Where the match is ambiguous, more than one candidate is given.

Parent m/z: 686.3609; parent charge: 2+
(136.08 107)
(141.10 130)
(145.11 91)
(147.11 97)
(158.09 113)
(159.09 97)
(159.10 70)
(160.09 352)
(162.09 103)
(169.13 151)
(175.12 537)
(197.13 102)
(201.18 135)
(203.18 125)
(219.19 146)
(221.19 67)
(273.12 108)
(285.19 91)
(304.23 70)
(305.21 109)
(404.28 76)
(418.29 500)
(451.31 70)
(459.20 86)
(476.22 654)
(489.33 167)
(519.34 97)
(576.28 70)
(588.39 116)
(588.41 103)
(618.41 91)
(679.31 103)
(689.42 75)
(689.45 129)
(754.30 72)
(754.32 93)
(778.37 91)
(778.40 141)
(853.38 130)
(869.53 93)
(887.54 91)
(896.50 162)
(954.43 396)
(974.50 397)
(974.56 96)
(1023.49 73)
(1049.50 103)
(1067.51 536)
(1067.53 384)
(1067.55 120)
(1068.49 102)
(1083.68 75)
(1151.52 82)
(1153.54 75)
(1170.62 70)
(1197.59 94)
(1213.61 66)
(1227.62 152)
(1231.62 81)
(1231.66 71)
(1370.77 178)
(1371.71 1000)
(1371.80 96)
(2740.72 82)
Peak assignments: 175.12 -> y1 +R; 476.22 -> y3 +WD; 754.32 -> y5 +YD; 853.38 -> y6 +V; 954.43 -> y7 +T; 418.29 -> b1 +(itraq8)-L; 519.34 -> b2 +T; 618.41 -> b3 +V; 896.50 -> b5 +YD; 1197.59 -> b7 +WD; 158.09 -> y1-NH3; 273.12 -> y2-NH3; 459.20 -> y3-NH3; 1371.71 -> p; 136.08 -> imm. Y; 159.09 -> imm. W; 305.21 -> whole tag
Peptide: (itraq8)-LTVYDWDR
Confidence: 0.99
Modified residues: an iTRAQ 8-plex tag on the N-terminus; Monoisotopic mass: 1370.7137 Da; Precursor error: -4.7 ppm; Cleavages seen: 5 of 7; Species: Mus musculus; Residues the ladder does not order: Y4-D5, W6-D7

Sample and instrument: Taxon: Mus musculus. Conditions of this sample: material: cultured fibroblast cells; time: 24 h treatment; medium: DMEM with 10% fetal bovine serum; mixed in run: normal NIH-3T3 and Ras-transformed NIH-3T3 cells treated with vehicle (DMSO), geldanamycin, PU-H71 or pochoxime A. The proteins had been digested by trypsin. The instrument in this experiment was TripleTOF 5600.